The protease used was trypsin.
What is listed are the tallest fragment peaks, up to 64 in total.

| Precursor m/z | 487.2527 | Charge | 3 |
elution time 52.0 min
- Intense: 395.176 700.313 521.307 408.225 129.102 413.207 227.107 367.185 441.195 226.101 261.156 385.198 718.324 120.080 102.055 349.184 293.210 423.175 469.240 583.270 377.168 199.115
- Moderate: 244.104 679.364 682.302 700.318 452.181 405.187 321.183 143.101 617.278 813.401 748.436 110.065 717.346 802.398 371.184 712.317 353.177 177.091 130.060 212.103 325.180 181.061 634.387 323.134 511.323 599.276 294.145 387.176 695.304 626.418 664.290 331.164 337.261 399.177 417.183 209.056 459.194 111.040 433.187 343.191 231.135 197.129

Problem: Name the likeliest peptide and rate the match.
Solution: ENPELENLLFNK
Estimated probability: 99%

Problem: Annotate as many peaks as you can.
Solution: y4 at 521.307; y3 at 408.225; y1-H2O at 129.102; y2 at 261.156; F immonium at 120.080; a1 at 102.055; b5 at 583.270; b4-H2O at 452.181; y6 at 748.436; b6 at 712.317; y5 at 634.387; b3-H2O at 323.134

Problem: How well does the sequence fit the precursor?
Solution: Expected m/z 487.2524; deviation +0.6 ppm.

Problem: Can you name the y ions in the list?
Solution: y2, y3, y4, y5 and y6.